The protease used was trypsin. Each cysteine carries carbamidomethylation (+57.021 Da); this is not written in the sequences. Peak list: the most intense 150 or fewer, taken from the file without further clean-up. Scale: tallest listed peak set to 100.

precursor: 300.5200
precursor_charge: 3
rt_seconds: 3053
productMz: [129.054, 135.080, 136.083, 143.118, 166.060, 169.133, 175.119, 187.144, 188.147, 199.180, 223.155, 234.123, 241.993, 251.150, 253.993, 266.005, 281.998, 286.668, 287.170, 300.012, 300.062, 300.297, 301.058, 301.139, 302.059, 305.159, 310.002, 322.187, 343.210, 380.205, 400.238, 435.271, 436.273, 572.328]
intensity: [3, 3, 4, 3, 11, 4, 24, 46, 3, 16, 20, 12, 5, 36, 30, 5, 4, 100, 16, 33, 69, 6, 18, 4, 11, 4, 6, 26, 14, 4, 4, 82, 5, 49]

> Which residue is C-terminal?
Arginine (R).

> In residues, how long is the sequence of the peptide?
Its length is 7 residues.

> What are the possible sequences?
* TLIHLFR	0.99

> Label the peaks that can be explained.
175.119 y1; 187.144 a2; 188.147 a2 isotope; 223.155 internal IH-CO; 251.150 internal IH; 286.668 y4++; 287.170 y4++ isotope; 305.159 y2-NH3; 322.187 y2; 343.210 y5++; 435.271 y3; 436.273 y3 isotope; 572.328 y4